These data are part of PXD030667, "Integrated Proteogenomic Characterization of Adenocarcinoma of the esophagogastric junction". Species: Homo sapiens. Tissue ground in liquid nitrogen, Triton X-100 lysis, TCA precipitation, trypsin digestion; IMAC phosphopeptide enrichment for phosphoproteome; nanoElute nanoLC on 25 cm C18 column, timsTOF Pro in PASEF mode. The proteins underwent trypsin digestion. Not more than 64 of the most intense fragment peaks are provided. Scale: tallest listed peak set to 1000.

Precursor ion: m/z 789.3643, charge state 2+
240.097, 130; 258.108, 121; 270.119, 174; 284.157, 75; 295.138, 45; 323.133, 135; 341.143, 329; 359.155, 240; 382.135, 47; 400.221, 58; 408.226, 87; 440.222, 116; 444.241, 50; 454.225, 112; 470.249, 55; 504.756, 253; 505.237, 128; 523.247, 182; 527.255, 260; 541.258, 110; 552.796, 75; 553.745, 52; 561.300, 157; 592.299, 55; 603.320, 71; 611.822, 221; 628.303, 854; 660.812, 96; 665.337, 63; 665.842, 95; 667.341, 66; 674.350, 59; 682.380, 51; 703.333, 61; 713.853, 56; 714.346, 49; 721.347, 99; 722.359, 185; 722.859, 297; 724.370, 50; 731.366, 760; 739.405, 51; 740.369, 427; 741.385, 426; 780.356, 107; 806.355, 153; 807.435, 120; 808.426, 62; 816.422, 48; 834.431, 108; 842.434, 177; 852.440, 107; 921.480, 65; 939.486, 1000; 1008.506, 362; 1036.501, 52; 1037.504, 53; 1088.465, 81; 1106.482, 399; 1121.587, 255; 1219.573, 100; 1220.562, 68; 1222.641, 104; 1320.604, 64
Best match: EQTLS(ph)PTITSGLHN
Reliability: 0.99
PTMs: phosphorylation on S5
Chemical formula: C63H105N18O27P
Calculated monoisotopic mass: 1576.7134 Da
Error: +0.4 ppm
Share of listed intensity explained: 67%
Bond coverage: 10 of 13
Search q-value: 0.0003
Protein match: Protein transport protein Sec31A (SEC31A, O94979)
Location: 1159-1172
Taxon: Homo sapiens
Neutral mass: 1576.714 Da
What each peak is:
y2	270.12
y4	440.22
y5	527.26
y6	628.30
y7	741.39
y8	842.43
y9	939.49
y9^2+	470.25
y10	1106.48
y10^2+	553.75
y11	1219.57
y12	1320.60
y12^2+	660.81
b2	258.11
b3	359.16
y9-18	921.48
y10-98	1008.51
y10-18	1088.47
y10-98^2+	504.76
y11-98	1121.59
y11-98^2+	561.30
y12-98	1222.64
y12-98^2+	611.82
b2-18	240.10
b3-18	341.14
b4-18	454.23
b5-98	541.26
b8-98	852.44
b13-98^2+	674.35
precursor-98^2+	740.37
precursor-18^2+	780.36
int. TLS(ph)	382.14